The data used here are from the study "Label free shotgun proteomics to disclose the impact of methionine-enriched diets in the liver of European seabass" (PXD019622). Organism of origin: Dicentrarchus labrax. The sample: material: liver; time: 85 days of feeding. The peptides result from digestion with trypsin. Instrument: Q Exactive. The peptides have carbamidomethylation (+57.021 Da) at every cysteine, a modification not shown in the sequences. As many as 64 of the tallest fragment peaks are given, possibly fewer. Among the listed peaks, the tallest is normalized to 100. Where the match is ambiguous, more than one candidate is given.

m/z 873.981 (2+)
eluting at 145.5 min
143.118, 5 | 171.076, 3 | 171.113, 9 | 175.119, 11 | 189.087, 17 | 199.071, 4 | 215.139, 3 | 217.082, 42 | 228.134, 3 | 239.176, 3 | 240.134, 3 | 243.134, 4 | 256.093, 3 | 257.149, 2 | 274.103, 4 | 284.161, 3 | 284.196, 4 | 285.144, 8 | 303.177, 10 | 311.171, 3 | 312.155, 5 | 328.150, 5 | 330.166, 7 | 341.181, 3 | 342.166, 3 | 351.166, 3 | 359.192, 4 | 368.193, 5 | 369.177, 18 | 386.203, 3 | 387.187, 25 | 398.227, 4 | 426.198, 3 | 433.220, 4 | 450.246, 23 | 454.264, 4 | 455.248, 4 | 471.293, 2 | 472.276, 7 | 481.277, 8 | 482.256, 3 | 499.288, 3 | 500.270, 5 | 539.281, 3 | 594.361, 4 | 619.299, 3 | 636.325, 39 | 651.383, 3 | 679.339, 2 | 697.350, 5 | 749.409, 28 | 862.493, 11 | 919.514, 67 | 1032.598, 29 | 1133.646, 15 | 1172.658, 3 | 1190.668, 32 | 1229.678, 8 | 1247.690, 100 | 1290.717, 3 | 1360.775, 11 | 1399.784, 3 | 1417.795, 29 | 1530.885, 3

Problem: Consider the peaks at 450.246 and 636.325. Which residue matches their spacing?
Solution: The spacing comes out at 186.079. That corresponds to tryptophan (W), residue mass 186.079.

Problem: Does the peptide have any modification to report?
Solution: No, none.

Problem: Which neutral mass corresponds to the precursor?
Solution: 1745.947 Da, found by subtracting 1.00728 from the m/z and multiplying the difference by 2.

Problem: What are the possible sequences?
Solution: SEIGLGGTLGLLWFQR
Match confidence: near certain
Competing matches: none

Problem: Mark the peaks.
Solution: 143.12 is internal IG-CO; 171.11 is internal IG; 175.12 is y1; 189.09 is a2; 199.07 is b2-H2O; 215.14 is internal TL; 217.08 is b2; 228.13 is internal GLG; 243.13 is internal EI; 284.20 is internal IGL; 303.18 is y2; 312.16 is b3-H2O; 330.17 is b3; 359.19 is a4; 369.18 is b4-H2O; 387.19 is b4; 433.22 is y3-NH3; 450.25 is y3; 472.28 is a5; 482.26 is b5-H2O; 500.27 is b5; 539.28 is b6-H2O; 619.30 is y4-NH3; 636.33 is y4; 697.35 is b8-H2O; 749.41 is y5; 862.49 is y6; 919.51 is y7; 1032.60 is y8; 1133.65 is y9; 1172.66 is y10-H2O; 1190.67 is y10; 1229.68 is y11-H2O; 1247.69 is y11; 1360.78 is y12; 1399.78 is y13-H2O; 1417.80 is y13; 1530.89 is y14

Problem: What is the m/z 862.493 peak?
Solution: The identity of the m/z 862.493 peak is y6: the last 6 residues (LLWFQR), charge 1+.